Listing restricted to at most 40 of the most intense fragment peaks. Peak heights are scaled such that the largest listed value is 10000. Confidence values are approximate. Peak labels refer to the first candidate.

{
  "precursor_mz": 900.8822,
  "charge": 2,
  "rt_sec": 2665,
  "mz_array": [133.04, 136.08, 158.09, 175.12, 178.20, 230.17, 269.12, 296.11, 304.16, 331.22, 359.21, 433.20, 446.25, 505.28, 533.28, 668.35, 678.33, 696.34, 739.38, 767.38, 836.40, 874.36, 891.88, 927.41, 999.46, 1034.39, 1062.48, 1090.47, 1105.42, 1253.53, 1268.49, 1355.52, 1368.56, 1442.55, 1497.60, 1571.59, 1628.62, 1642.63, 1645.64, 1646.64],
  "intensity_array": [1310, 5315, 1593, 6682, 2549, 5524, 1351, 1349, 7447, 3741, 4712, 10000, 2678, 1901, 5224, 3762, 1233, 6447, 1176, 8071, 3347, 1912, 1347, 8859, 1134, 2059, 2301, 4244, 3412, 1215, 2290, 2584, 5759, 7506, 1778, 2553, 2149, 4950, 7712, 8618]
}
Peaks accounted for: 133.04 [immonium C(cam)] | 136.08 [immonium Y] | 158.09 [y1-NH3] | 175.12 [y1] | 230.17 [intact tag] | 304.16 [y2] | 331.22 [a1] | 359.21 [b1] | 433.20 [y3] | 446.25 [b2] | 505.28 [a3] | 533.28 [b3] | 668.35 [a4] | 678.33 [b4-H2O] | 696.34 [b4] | 739.38 [a5] | 767.38 [b5] | 874.36 [y6] | 891.88 [precursor-H2O^2+] | 927.41 [b6] | 1034.39 [y7] | 1062.48 [a7] | 1090.47 [b7] | 1105.42 [y8] | 1253.53 [b8] | 1268.49 [y9] | 1355.52 [y10] | 1368.56 [b9] | 1442.55 [y11] | 1497.60 [b10]
Plausible peptides: {"(+229.16)-ESSYAC(+57.02)YYDEER": 0.99}
Error: -0.7 ppm
Share of listed intensity explained: 77%
Bond coverage: 11 of 11
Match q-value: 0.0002
Measured neutral mass: 1799.750 Da

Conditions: Source species: Mus musculus. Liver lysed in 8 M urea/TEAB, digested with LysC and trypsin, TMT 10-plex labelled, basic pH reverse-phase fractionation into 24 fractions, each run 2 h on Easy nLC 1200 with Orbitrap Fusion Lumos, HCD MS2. Recorded for this sample: run type: fraction series; material: liver; genotype: Hlcs floxed; time: 24 h fasted; tmt mix: eGFP-injected control and iCre-injected Hlcs liver knockout; fraction: 13. The proteins were cleaved with trypsin. The spectra come from Orbitrap Fusion Lumos, and fragmentation was by HCD.